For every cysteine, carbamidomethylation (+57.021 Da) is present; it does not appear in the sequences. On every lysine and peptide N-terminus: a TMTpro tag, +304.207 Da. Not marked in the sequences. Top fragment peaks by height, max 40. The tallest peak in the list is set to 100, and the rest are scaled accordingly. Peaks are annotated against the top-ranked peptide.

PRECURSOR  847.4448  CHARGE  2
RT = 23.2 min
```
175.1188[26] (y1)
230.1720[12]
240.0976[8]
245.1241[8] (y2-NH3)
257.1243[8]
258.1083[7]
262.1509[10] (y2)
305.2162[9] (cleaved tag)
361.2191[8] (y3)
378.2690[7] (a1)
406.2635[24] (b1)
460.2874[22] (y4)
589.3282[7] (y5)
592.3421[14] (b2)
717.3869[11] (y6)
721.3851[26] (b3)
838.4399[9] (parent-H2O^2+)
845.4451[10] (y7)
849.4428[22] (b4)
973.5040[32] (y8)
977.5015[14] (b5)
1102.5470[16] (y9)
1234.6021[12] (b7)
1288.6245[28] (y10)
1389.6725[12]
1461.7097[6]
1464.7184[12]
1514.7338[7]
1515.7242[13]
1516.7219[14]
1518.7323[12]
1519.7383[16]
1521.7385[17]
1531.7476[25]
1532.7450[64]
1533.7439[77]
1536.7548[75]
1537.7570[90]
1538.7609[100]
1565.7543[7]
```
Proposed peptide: TWEQQQEVVSR
How sure: very high
Elemental formula: C67[13C]7H117N19[15N]2O24
Source protein: Drebrin-like protein (DBNL, Q9UJU6)
Protein positions: 236-246
Protein's organism: Homo sapiens

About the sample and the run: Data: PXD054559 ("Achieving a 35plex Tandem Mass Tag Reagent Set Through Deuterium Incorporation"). Sample from Homo sapiens. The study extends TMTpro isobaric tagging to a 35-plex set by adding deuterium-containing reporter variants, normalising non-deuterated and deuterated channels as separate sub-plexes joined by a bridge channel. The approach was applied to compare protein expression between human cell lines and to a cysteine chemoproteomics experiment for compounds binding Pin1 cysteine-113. Recorded for this sample: material: cells. The enzyme used for digestion was trypsin. Note that fragmentation was by HCD.